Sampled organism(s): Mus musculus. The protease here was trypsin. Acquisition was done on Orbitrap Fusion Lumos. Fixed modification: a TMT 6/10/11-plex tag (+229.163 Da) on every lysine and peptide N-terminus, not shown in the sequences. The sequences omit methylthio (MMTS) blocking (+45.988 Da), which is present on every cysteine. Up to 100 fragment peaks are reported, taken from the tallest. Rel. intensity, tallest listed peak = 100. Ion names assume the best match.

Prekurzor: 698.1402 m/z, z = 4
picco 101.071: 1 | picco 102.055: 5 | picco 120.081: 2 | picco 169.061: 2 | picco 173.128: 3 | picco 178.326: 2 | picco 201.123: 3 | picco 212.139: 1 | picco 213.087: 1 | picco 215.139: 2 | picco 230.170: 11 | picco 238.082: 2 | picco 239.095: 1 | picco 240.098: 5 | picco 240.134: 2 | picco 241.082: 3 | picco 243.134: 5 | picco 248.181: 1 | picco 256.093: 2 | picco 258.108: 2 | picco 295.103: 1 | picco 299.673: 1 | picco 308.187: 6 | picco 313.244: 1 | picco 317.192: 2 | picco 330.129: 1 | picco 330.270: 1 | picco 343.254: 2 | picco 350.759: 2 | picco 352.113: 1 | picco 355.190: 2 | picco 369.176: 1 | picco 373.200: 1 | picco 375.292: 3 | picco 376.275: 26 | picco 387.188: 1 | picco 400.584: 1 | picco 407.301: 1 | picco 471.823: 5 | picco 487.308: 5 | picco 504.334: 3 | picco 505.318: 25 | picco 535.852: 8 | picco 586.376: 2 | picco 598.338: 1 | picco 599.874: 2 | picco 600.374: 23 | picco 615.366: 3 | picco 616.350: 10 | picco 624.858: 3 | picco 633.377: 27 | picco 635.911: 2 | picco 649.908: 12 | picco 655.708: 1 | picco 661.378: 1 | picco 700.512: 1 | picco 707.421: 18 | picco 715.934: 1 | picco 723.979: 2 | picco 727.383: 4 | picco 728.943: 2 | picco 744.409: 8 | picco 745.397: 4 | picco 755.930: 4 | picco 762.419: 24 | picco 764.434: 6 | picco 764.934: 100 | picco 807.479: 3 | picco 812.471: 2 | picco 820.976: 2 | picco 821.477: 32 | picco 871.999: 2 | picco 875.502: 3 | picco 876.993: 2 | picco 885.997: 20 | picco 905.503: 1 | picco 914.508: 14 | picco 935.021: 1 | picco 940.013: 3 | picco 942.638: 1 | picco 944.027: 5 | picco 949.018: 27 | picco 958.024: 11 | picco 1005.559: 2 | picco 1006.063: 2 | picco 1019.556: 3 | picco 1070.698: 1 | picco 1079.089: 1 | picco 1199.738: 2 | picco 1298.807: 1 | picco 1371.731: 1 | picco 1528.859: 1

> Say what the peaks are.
{"y1 +K": 376.275, "y2 +E": 505.318, "y3 +Q": 633.377, "y3++": 317.192, "y4 +E": 762.419, "y5 +L": 875.502, "y7 +GS": 1019.556, "b1 +I": 343.254, "b2 +K": 700.512, "b2++": 350.759, "b3++ +L": 407.301, "b4 +E": 942.638, "b4++": 471.823, "b5 +Q": 1070.698, "b5++": 535.852, "b6 +Q(deam)": 1199.738, "b6++": 600.374, "b7 +V": 1298.807, "b7++": 649.908, "b8++ +D": 707.421, "b9 +D": 1528.859, "b9++": 764.934, "b10++ +L": 821.477, "b11++ +E": 885.997, "b12++ +G": 914.508, "b13++ +S": 958.024, "b15++ +LE": 1079.089, "y2-H2O": 487.308, "y3-H2O": 615.366, "y3-NH3": 616.350, "y3-H2O++": 308.187, "y4-H2O": 744.409, "y4-NH3": 745.397, "y4-NH3++": 373.200, "b9-H2O++": 755.930, "b10-H2O++": 812.471, "b11-H2O++": 876.993, "b12-H2O++": 905.503, "b13-H2O++": 949.018, "b14-H2O++": 1005.559, "internal SL-CO": 173.128, "internal SL": 201.123, "internal LE-CO": 215.139, "internal EQ-H2O": 240.098, "internal LE": 243.134, "internal EQ": 258.108, "internal VDD": 330.129, "internal LEGS": 387.188, "immonium Q": 101.071, "immonium E": 102.055, "whole tag": 230.170, "b14-H2O++ M+1": 1006.063}

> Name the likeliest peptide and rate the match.
IKLEQQ(deam)VDDLEGSLEQEK
Conf.: confident

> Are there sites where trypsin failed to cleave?
No cut occurred after K2, so the count is 1.

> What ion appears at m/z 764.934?
mz=764.934; ion=b9++; description=the first 9 residues (IKLEQQVDD), charge 2+